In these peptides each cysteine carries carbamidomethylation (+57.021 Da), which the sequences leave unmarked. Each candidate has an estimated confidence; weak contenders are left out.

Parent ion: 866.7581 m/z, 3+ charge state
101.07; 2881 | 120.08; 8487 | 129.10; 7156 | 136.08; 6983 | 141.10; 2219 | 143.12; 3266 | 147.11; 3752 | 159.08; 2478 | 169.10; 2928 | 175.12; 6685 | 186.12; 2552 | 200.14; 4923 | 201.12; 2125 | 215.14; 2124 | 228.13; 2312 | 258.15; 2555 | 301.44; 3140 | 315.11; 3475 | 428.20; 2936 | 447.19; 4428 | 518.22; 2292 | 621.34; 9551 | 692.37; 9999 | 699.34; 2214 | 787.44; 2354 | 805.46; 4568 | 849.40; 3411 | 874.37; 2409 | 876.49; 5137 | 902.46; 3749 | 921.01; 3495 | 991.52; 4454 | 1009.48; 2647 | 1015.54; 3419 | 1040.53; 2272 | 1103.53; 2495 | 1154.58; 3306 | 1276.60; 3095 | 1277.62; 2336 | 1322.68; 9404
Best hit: no confident match

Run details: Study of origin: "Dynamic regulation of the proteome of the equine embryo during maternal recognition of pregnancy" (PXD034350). The sample material stems from Equus caballus. Sample details: material: embryo (conceptus). The peptides result from digestion with trypsin. Instrument and fragmentation method: Q Exactive HF, HCD.